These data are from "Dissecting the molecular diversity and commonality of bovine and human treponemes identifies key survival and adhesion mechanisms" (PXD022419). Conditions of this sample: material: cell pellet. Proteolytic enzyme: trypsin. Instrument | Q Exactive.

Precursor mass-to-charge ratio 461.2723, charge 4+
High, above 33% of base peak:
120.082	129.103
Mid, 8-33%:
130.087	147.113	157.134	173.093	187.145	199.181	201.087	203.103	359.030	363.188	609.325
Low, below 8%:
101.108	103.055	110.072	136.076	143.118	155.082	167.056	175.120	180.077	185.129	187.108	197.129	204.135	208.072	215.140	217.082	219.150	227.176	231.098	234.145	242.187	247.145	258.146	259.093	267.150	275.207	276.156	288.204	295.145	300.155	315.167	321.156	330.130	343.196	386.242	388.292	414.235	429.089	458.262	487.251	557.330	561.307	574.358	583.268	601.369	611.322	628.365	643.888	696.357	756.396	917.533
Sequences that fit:
1. IAEEIAGIKTELADLKK	very likely
PTMs: none
Theoretical neutral mass: 1841.0510 Da
Precursor error: +4.9 ppm
Share of listed intensity explained: 27%
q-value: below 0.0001
Identified fragments:
Imm-K	101.108
y1-18	129.103
y1-17	130.087
y1	147.113
a2	157.134
b2	185.129
y2	275.207
y3	388.292
y5-17	557.330
y5	574.358
b6-18	609.325
y12(2+)	643.888
y8	917.533
Likely co-fragmented peptide: TLKDVAFFVSEK (3+, m/z 461.92): b2 215.140, y2 276.156, y3 363.188, b4 458.262, b6 628.365, y6 756.396